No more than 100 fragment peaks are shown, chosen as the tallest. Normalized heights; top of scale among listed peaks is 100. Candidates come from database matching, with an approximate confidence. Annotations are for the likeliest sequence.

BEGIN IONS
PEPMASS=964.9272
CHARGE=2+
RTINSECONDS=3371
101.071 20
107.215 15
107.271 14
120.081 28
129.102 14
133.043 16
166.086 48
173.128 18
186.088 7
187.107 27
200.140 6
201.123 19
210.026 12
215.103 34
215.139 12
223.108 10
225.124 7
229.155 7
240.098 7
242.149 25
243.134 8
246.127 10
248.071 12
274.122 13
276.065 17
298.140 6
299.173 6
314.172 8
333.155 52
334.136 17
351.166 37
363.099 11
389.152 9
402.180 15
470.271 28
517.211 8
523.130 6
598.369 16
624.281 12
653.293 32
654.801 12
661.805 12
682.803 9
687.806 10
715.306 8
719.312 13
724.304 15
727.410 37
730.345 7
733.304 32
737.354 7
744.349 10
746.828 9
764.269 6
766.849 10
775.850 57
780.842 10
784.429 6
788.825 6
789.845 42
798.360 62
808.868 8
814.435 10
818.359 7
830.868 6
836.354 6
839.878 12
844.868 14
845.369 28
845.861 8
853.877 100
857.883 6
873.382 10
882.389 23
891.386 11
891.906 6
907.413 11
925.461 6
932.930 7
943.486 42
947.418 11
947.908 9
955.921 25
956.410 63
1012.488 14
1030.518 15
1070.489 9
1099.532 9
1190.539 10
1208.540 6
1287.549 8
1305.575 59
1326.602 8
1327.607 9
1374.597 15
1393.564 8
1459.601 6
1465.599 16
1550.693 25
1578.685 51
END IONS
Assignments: 166.086 (y1 +F); 223.108 (y2 +G); 351.166 (y3 +Q); 624.281 (y5 +C[Carbamidomethyl]L); 1459.601 (y12); 857.883 (y14^2+ +VR); 907.413 (y15^2+ +V); 215.103 (b2 +DV); 314.172 (b3 +V); 470.271 (b4 +R); 598.369 (b5 +K); 727.410 (b6 +E); 814.435 (b7 +S); 943.486 (b8 +E); 1030.518 (b9 +S); 1190.539 (b10 +C[Carbamidomethyl]); 1305.575 (b11 +D); 653.293 (b11^2+); 1465.599 (b12 +C[Carbamidomethyl]); 733.304 (b12^2+); 1578.685 (b13 +L); 789.845 (b13^2+); 853.877 (b14^2+ +Q); 882.389 (b15^2+ +G); 333.155 (y3-H2O); 334.136 (y3-NH3); 1287.549 (b11-H2O); 724.304 (b12-H2O^2+); 780.842 (b13-H2O^2+); 844.868 (b14-H2O^2+); 845.369 (b14-NH3^2+); 873.382 (b15-H2O^2+); 187.107 (a2); 1550.693 (a13); 955.921 (p-H2O^2+); 956.410 (p-NH3^2+); 186.088 (QG internal); 242.149 (LQ internal); 246.127 (C[Carbamidomethyl]L-CO internal); 248.071 (SC[Carbamidomethyl] internal); 274.122 (C[Carbamidomethyl]L internal); 276.065 (C[Carbamidomethyl]D internal); 299.173 (LQG internal); 363.099 (SC[Carbamidomethyl]D internal); 389.152 (DC[Carbamidomethyl]L internal); 402.180 (C[Carbamidomethyl]LQ internal); 517.211 (DC[Carbamidomethyl]LQ internal); 523.130 (SC[Carbamidomethyl]DC[Carbamidomethyl] internal); 101.071 (imm(Q)); 120.081 (imm(F)); 133.043 (imm(C(cam)))
Candidates: {"DVVRKESESC[Carbamidomethyl]DC[Carbamidomethyl]LQGF": 0.99}
Mods: carbamidomethylation on C10 and carbamidomethylation on C12 | Molecular formula: C78H125N23O30S2 | Bond coverage: 15 of 15 | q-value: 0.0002 | Precursor neutral mass: 1927.840 Da | Order not fixed by the main ion series: none

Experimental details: Species sampled: Homo sapiens. The proteins were cleaved with chymotrypsin. The instrument was Q Exactive Plus, and the fragmentation method was HCD.